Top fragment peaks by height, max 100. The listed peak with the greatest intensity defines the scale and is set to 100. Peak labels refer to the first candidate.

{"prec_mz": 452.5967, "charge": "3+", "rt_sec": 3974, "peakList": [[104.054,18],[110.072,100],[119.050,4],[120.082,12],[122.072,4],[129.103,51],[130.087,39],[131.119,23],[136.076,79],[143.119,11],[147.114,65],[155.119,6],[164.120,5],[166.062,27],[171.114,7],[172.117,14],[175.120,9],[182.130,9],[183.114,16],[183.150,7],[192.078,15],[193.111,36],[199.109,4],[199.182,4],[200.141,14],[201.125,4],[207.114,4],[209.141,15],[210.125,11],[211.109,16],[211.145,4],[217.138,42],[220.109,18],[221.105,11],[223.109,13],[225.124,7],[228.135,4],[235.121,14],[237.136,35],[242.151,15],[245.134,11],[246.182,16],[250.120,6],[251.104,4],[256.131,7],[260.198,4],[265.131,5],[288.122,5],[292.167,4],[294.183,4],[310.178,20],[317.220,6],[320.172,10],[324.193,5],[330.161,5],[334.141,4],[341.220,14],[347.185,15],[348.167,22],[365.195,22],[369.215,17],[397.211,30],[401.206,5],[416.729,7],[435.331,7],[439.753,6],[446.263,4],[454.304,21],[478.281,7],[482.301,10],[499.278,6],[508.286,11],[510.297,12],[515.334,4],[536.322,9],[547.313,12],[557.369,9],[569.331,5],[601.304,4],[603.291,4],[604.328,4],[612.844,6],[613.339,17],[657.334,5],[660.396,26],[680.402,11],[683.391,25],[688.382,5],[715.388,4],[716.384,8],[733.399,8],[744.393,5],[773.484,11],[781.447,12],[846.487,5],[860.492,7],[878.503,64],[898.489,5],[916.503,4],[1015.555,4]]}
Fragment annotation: 147.114: y1 +K; 310.178: y2 +Y; 397.211: y3 +S; 199.109: y3++; 510.297: y4 +I; 680.402: y6 +GL; 781.447: y7 +T; 878.503: y8 +P; 439.753: y8++; 1015.555: y9 +H; 508.286: y9++; 242.151: b2 +IQ; 341.220: b3 +V; 478.281: b4 +H; 733.399: b7 +PTG; 846.487: b8 +L; 129.103: y1-H2O; 130.087: y1-NH3; 292.167: y2-H2O; 860.492: y8-H2O; 499.278: y9-H2O++; 612.844: y11-H2O++; 613.339: y11-NH3++; 225.124: b2-NH3; 324.193: b3-NH3; 715.388: b7-H2O; 143.119: int(GL-CO); 171.114: int(GL); 183.114: int(IS-H2O); 200.141: int(QV-CO); 201.125: int(IS); 209.141: int(VH-CO); 223.109: int(SY-CO); 228.135: int(QV); 235.121: int(HP); 237.136: int(VH); 251.104: int(SY); 256.131: int(PTG); 365.195: int(QVH); 369.215: int(PTGL); 482.301: int(PTGLI); 569.331: int(PTGLIS); 110.072: imm. H; 136.076: imm. Y
Potential peptides: {"IQVHPTGLISYK": "99%"}
Precursor error: +5.4 ppm
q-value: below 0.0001
Taxon: Candida albicans
Measured neutral mass: 1354.768 Da
Order taken from the database: I1-Q2

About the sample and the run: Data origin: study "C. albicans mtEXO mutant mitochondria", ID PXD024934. The specimen is from Candida albicans. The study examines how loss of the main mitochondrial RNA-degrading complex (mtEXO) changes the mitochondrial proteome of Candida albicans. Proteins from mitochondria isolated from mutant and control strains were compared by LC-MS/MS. Conditions of this sample: material: isolated mitochondria; extract: FASP trypsin digest. Digestion of the proteins employed trypsin. For these measurements the instrument was LTQ Orbitrap Elite and fragmentation was done by HCD.